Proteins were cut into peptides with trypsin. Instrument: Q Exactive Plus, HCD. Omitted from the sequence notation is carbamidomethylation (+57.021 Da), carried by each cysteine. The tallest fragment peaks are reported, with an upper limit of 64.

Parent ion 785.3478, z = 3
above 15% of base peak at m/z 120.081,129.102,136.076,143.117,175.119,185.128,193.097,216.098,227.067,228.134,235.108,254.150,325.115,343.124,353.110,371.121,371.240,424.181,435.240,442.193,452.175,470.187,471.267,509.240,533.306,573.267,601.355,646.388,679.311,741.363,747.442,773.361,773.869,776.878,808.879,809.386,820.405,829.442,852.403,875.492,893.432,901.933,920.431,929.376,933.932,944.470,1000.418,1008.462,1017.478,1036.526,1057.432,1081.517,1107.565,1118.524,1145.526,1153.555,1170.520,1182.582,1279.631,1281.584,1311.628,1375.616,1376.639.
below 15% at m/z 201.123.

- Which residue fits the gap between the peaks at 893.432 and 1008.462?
  The spacing comes out at 115.030. That corresponds to aspartate (D), residue mass 115.027.

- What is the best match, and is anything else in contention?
  #1 EDGSVYSAGIETHDTIEDM(+15.99)LR - fairly confident

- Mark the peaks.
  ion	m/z
y1	175.12
y3	435.24
y5	679.31
y7	893.43
y8	1008.46
y9	1145.53
y9++	573.27
y11	1375.62
y13++	773.36
y14++	808.88
y15++	852.40
y16++	933.93
y3-CH4SO	371.24
y7-CH4SO	829.44
y8-CH4SO	944.47
y10-CH4SO	1182.58
y13-CH4SO++	741.36
y15-CH4SO++	820.41
y16-CH4SO++	901.93
b2-H2O	227.07
b4-H2O	371.12
b5-H2O	470.19
internal-SAG	216.10
imm. Y	136.08
y13++ 13C	773.87
y14++ 13C	809.39

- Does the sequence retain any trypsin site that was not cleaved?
  The peptide contains none.

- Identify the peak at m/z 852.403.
  The peak at m/z 852.403 comes from y15++, that is, the last 15 residues (SAGIETHDTIEDMLR), charge 2+.

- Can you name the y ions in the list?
  y1, y3, y5, y7, y8, y9, y11, y13, y14, y15 and y16.